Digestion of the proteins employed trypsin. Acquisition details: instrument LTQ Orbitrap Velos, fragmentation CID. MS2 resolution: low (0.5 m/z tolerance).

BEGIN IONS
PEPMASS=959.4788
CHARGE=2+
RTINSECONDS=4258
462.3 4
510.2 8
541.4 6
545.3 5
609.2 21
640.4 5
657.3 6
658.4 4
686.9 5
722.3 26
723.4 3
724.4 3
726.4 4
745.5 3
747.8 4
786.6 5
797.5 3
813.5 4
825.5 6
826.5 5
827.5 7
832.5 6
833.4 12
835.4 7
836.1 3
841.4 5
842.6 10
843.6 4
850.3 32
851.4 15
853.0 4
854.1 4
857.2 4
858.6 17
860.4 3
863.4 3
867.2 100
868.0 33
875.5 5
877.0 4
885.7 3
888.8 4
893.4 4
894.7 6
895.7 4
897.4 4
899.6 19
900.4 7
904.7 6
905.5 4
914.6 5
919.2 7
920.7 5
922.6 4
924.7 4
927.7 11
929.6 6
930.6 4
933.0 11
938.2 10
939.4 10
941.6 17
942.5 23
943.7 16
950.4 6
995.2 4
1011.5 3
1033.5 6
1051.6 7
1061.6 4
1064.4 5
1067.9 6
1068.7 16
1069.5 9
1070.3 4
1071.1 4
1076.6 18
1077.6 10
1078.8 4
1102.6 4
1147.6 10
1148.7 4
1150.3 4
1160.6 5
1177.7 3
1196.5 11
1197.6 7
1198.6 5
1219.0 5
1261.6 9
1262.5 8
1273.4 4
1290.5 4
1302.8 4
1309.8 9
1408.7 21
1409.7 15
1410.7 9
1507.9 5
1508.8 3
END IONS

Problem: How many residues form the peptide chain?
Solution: The peptide has 17 residues.

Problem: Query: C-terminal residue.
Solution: Arginine (R).

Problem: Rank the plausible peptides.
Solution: ANPQVFNALLQIM(+15.99)DDGR (confidence 99%)

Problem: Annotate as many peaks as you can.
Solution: 867.2 -> y15++, 850.3 -> y7+, 722.3 -> y6+, 609.2 -> y5+, 1408.7 -> y12+, 1076.6 -> y9+, 1068.7 -> b10+, 1409.7 -> y12+ isotope, 851.4 -> y7+ isotope, 833.4 -> y7-NH3+, 1196.5 -> b11+, 1077.6 -> y9+ isotope, 1147.6 -> y10+, 1261.6 -> y11+, 1309.8 -> b12+, 1262.5 -> y11+ isotope, 510.2 -> b5+, 1197.6 -> b11+ isotope, 1051.6 -> b10-NH3+, 657.3 -> b6+, 825.5 -> b8-NH3+, 640.4 -> b6-NH3+, 1507.9 -> y13+, 462.3 -> y4+, 1148.7 -> y10+ isotope, 723.4 -> y6+ isotope, 1508.8 -> y13+ isotope

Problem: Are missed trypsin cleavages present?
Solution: None present.